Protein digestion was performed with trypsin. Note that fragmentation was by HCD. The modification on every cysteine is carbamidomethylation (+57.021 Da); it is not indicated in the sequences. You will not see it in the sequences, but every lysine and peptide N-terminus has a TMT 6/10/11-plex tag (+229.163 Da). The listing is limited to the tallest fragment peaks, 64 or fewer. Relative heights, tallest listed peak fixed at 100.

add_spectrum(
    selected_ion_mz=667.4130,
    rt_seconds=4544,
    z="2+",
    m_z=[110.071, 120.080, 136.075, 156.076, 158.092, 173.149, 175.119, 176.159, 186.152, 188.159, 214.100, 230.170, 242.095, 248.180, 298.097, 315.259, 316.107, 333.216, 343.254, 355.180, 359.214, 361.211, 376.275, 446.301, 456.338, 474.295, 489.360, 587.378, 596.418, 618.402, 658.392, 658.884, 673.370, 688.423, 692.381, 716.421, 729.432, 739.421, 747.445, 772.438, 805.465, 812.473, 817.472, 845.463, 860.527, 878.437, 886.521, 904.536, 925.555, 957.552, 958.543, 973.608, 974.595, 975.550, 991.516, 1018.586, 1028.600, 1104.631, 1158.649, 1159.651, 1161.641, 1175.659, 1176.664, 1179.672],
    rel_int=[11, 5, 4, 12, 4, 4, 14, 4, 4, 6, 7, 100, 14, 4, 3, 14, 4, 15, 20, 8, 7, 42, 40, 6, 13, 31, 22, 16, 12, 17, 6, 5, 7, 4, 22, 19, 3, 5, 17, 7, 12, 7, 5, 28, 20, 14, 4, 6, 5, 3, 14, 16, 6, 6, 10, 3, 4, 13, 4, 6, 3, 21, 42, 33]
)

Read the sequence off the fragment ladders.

The precursor is at m/z 667.4130, its charge is 2+, and its neutral mass is 1332.811 Da.

y ladder, starting at 19.018 for water plus a proton, read from the C-terminus:
y1 376.275: +357.257 = K(+229.16)
y2 489.360: +113.085 = L/I
y3 618.402: +129.042 = E
y4 747.445: +129.043 = E
y5 860.527: +113.082 = L/I
y6 973.608: +113.081 = L/I
MH+ exceeds the last y ion by 360.21, corresponding to M with the terminal +229.16

In the b series, reading runs from the N-terminus and begins at a proton (1.007):
b1 361.211: +360.204 = M with the terminal +229.16
b2 474.295: +113.084 = L/I
b3 587.378: +113.083 = L/I
b4 716.421: +129.043 = E
b5 845.463: +129.042 = E
b6 958.543: +113.080 = L/I
Between the last b ion and the whole peptide (MH+ - H2O): 357.27 = K(+229.16)

The sequence assigned to this spectrum is MLLEEIK, and its computed mass is 1332.809 Da. These steps cannot tell L from I.

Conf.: 99%
Fragment annotation:
- whole tag, 230.170
- a1, 333.216
- b1, 361.211
- y1, 376.275
- a2, 446.301
- b2, 474.295
- y2, 489.360
- b3, 587.378
- y3, 618.402
- a4, 688.423
- b4, 716.421
- y4-H2O, 729.432
- y4, 747.445
- a5, 817.472
- b5, 845.463
- y5, 860.527
- b6, 958.543
- y6, 973.608